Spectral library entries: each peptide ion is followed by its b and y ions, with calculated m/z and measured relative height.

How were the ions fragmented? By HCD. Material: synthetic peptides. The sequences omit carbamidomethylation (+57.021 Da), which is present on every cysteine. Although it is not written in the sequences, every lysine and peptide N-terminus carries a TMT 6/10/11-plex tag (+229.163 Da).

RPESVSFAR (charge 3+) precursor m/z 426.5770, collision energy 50
175.119 | 100 y1+
193.639 | 10 b1++
242.166 | 2 b2++
246.156 | 18 y2+
306.687 | 19 b3++
350.203 | 21 b4++
386.271 | 8 b1+
393.224 | 9 y3+
399.737 | 4 b5++
480.257 | 25 y4+
483.324 | 2 b2+
579.325 | 5 y5+
612.367 | 3 b3+
666.357 | 7 y6+
699.399 | 7 b4+
795.400 | 4 y7+
892.452 | 4 y8+

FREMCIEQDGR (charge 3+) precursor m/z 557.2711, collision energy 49
175.119 | 20 y1+
232.140 | 100 y2+
267.173 | 10 b2++
331.695 | 8 b3++
347.167 | 6 y3+
359.180 | 1 y6++
377.239 | 9 b1+
397.215 | 5 b4++
475.226 | 8 y4+
477.230 | 11 b5++
533.772 | 2 b6++
598.294 | 3 b7++
604.269 | 7 y5+
717.353 | 3 y6+
793.423 | 2 b4+
877.383 | 2 y7+
1008.424 | 1 y8+

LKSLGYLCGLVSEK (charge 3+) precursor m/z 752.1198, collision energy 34
343.254 | 5 b1+
346.213 | 2 y4++
350.760 | 4 b2++
376.276 | 38 y1+
394.276 | 7 b3++
450.818 | 16 b4++
479.328 | 24 b5++
505.318 | 21 y2+
511.281 | 3 y7++
560.860 | 73 b6++
592.350 | 100 y3+
617.402 | 60 b7++
691.419 | 62 y4+
697.418 | 49 b8++
700.512 | 2 b2+
725.928 | 85 b9++
782.470 | 70 b10++
787.544 | 2 b3+
804.503 | 10 y5+
832.005 | 28 b11++
861.524 | 31 y6+
875.521 | 6 b12++
900.628 | 3 b4+
940.042 | 4 b13++
956.553 | 3 y13++
957.650 | 4 b5+
1021.555 | 21 y7+
1120.713 | 7 b6+
1134.639 | 5 y8+
1233.797 | 5 b7+
1354.724 | 2 y10+
1450.849 | 2 b9+

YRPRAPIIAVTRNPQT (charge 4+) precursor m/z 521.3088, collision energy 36
120.066 | 15 y1+
275.171 | 6 b2++
324.198 | 8 b6+++
345.177 | 5 y3+
361.892 | 31 b7+++
399.587 | 47 b8+++
401.748 | 4 b4++
423.266 | 64 b9+++
437.266 | 3 b5++
456.289 | 10 b10+++
459.220 | 2 y4+
485.793 | 4 b6++
489.971 | 3 b11+++
542.005 | 27 b12+++
542.335 | 100 b7++
549.335 | 2 b2+
580.019 | 75 b13+++
598.877 | 37 b8++
612.370 | 14 b14+++
615.321 | 8 y5+
634.395 | 66 b9++
646.387 | 20 b3+
655.057 | 29 b15+++
683.930 | 7 b10++
716.369 | 32 y6+
815.437 | 17 y7+
886.474 | 20 y8+
999.558 | 3 y9+